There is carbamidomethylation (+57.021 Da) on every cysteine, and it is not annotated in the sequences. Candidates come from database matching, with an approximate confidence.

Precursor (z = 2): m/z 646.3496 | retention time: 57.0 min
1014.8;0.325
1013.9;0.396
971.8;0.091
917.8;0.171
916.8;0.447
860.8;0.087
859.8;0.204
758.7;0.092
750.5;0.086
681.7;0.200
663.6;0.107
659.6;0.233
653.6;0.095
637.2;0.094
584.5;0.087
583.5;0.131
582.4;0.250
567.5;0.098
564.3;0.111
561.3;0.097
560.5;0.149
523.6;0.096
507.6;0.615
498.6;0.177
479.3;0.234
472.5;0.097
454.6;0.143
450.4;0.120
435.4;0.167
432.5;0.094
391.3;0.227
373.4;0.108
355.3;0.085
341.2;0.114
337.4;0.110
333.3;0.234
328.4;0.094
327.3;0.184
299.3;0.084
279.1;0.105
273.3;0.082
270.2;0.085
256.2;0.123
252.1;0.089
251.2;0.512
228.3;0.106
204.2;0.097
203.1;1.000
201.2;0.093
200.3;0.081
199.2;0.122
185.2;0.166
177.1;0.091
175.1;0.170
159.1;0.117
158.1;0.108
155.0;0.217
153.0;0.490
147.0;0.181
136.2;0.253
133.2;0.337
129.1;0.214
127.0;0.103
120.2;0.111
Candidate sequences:
1. FMPGTVVQVWK [firm]
PTMs: none; Molecular formula: C62H94N14O14S; Precursor mass error: +4.0 ppm; From protein: Beta-hexosaminidase subunit beta (HEXB, Q29548); Residues: 389-399; Taxon: Sus scrofa; Order not fixed by the main ion series: F1-M2, W10-K11
Peak identities: 333.3 y2; 432.5 y3; 560.5 y4; 659.6 y5; 758.7 y6; 859.8 y7; 916.8 y8; 1013.9 y9; 507.6 y9(2+); 251.2 a2; 159.1 Imm-W; 860.8 y7 isotope; 917.8 y8 isotope; 1014.8 y9 isotope

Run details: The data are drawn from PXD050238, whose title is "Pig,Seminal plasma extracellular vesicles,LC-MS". Sample: Sus scrofa domesticus. Extracellular vesicles isolated from seminal plasma by differential ultracentrifugation and 0.22 µm filtration; lysed in 8 M urea, reduced, alkylated, trypsin-digested by FASP; C18 nano-LC with 12-step separation on Orbitrap Fusion, data-dependent MS/MS. Conditions of this sample: strain: Yorkshire; material: seminal plasma extracellular vesicles; extract: ultracentrifugation-isolated vesicles, urea lysis, FASP trypsin digest. Protease: trypsin. Recorded with HCD fragmentation (instrument: Orbitrap Fusion). MS2 resolution: low (0.5 m/z tolerance).